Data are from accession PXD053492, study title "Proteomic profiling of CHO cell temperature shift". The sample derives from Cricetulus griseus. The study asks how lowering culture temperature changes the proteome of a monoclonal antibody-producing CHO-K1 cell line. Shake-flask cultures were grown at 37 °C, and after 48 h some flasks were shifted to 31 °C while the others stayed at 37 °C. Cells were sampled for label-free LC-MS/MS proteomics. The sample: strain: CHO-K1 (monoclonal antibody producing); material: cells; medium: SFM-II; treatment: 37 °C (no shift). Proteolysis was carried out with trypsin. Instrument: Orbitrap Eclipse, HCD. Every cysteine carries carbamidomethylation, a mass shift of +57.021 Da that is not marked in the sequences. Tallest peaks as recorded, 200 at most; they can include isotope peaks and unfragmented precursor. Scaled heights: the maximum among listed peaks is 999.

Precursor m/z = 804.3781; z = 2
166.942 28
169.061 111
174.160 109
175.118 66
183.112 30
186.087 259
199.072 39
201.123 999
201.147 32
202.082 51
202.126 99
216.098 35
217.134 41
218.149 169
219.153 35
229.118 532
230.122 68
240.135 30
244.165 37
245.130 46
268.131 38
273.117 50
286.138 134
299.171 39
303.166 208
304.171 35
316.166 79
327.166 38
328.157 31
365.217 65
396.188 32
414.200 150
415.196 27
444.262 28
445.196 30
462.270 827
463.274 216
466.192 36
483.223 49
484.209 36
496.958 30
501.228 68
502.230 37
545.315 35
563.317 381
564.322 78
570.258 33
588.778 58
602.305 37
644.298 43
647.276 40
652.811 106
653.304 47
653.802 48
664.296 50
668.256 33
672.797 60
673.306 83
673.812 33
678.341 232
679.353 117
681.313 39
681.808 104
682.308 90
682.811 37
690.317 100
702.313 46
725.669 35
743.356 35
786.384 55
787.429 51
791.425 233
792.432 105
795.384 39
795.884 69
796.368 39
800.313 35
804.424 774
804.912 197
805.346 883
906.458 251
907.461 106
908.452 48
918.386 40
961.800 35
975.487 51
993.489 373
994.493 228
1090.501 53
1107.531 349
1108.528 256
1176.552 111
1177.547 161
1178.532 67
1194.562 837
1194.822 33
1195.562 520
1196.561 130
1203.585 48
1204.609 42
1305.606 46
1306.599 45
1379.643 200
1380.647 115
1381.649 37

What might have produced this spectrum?
  DLGQSNSDLDTPFAK [confident]

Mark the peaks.
- 201.123: a(2)
- 1194.562: y(11)
- 462.270: y(4)
- 229.118: b(2)
- 1195.562: y(11) 13C
- 563.317: y(5)
- 993.489: y(9)
- 1107.531: y(10)
- 186.087: internal-GQ
- 1108.528: y(10) 13C
- 906.458: y(8)
- 791.425: y(7)
- 678.341: y(6)
- 994.493: y(9) 13C
- 463.274: y(4) 13C
- 1379.643: y(13)
- 218.149: y(2)
- 1177.547: y(11)-NH3
- 414.200: b(4)
- 286.138: b(3)
- 1196.561: y(11) 13C2
- 1380.647: y(13) 13C
- 1176.552: y(11)-H2O
- 907.461: y(8) 13C
- 652.811: y(12)-H2O++
- 792.432: y(7) 13C
- 681.808: y(13)-NH3++
- 690.317: y(13)++
- 202.126: a(2) 13C
- 682.308: y(13)-NH3++ 13C
- 316.166: internal-PFA
- 564.322: y(5) 13C
- 795.884: prec-H2O++ 13C
- 501.228: b(5)
- 230.122: b(2) 13C
- 365.217: y(3)
- 588.778: y(11)-H2O++
- 1090.501: y(10)-NH3
- 202.082: internal-SN
- 975.487: y(9)-H2O
- 273.117: internal-GQS
- 483.223: b(5)-H2O
- 653.802: y(12)-NH3++ 13C
- 653.304: y(12)-NH3++
- 1305.606: y(12)-NH3
- 702.313: b(7)
- 1306.599: y(12)-NH3 13C
- 299.171: internal-LGQ
- 681.313: y(13)-H2O++
- 795.384: prec-H2O++
- 268.131: b(3)-H2O
- 1381.649: y(13) 13C2
- 682.811: y(13)-NH3++ 13C2
- 502.230: b(5) 13C
- 484.209: b(5)-NH3
- 216.098: internal-QS
- 800.313: b(8)-NH3
- 545.315: y(5)-H2O
- 219.153: y(2) 13C
- 396.188: b(4)-H2O
- 444.262: y(4)-H2O

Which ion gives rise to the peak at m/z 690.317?
The m/z 690.317 peak is y(13)++, meaning the last 13 residues (GQSNSDLDTPFAK), charge 2+.

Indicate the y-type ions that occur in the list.
y2, y3, y4, y5, y6, y7, y8, y9, y10, y11 and y13.

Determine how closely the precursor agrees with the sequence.
The mass error is -3.6 ppm, as the calculated m/z is 804.3810.

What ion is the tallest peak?
m/z 201.123 represents a(2), namely the first 2 residues (DL), charge 1+, minus CO.